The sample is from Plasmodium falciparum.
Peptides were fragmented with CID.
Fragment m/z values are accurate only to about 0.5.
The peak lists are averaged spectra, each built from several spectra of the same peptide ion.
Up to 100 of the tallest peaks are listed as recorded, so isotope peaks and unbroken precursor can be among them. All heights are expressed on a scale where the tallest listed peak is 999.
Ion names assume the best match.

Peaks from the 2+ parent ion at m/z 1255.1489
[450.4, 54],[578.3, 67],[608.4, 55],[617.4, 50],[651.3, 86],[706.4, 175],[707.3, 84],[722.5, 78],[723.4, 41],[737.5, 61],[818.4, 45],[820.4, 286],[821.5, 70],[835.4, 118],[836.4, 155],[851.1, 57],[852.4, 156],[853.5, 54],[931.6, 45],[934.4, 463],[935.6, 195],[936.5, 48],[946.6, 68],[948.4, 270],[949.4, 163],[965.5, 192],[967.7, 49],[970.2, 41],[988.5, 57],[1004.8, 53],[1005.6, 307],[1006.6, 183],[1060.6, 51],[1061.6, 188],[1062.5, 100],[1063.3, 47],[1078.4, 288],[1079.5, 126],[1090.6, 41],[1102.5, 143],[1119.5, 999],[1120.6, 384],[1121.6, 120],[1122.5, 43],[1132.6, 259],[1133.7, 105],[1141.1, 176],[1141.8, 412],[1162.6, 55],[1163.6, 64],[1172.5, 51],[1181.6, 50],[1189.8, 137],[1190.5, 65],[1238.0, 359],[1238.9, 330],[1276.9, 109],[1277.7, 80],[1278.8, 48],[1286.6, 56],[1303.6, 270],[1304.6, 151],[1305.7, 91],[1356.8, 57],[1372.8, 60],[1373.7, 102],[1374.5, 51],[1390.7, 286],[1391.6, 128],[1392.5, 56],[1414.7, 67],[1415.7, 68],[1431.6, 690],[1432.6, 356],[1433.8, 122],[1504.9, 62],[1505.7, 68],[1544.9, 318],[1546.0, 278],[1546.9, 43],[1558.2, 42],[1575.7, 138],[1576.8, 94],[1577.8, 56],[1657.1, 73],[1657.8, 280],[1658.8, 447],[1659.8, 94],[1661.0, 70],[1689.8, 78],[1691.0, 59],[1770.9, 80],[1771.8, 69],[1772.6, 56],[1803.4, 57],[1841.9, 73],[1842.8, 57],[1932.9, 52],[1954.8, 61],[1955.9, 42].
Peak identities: 578.3: y4; 651.3: b6-NH3; 706.4: y5; 707.3: y5 isotope; 820.4: y6; 821.5: y6 isotope; 835.4: b8-NH3; 852.4: b8; 853.5: b8 isotope; 934.4: y7; 935.6: y7 isotope; 948.4: b9-NH3; 949.4: b9-NH3 isotope; 965.5: b9; 988.5: y8-NH3; 1005.6: y8; 1006.6: y8 isotope; 1060.6: b10-H2O; 1061.6: b10-NH3; 1062.5: b10-NH3 isotope; 1078.4: b10; 1079.5: b10 isotope; 1102.5: y9-NH3; 1119.5: y9; 1120.6: y9 isotope; 1141.1: y20²⁺; 1286.6: y11-NH3; 1303.6: y11; 1304.6: y11 isotope; 1372.8: b13-H2O; 1373.7: b13-NH3; 1374.5: b13-NH3 isotope; 1390.7: b13; 1391.6: b13 isotope; 1414.7: y12-NH3; 1415.7: y12-NH3 isotope; 1431.6: y12; 1432.6: y12 isotope; 1504.9: b14; 1505.7: b14 isotope; 1544.9: y13; 1546.0: y13 isotope; 1575.7: b15; 1576.8: b15 isotope; 1657.8: y14; 1689.8: b16; 1691.0: b16 isotope; 1770.9: y15; 1771.8: y15 isotope; 1841.9: y16; 1842.8: y16 isotope
Peptide matches:
#1 NNPNDIAILIQAINANNQQQFR | very high
Matched intensity: 67%
Cleavages seen: 13 of 21